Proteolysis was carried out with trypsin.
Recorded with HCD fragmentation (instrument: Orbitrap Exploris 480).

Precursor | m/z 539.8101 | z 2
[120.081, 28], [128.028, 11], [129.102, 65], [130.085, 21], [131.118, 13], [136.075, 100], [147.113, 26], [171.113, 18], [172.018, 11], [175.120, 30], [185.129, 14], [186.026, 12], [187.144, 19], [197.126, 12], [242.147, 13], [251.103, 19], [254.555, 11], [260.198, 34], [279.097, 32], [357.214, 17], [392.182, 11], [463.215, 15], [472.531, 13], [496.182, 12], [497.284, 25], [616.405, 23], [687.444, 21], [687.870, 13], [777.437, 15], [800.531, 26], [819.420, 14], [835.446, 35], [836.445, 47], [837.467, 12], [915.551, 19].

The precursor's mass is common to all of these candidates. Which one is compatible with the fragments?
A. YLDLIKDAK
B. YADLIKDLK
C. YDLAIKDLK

C, YDLAIKDLK.

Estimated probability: 99%
Interpreted peaks: 129.102: y1-H2O, 130.085: y1-NH3, 136.075: imm. Y, 147.113: y1, 185.129: internal-LA, 251.103: a2, 260.198: y2, 279.097: b2, 357.214: y3-H2O, 392.182: b3, 463.215: b4, 616.405: y5, 687.444: y6, 800.531: y7, 819.420: b7, 915.551: y8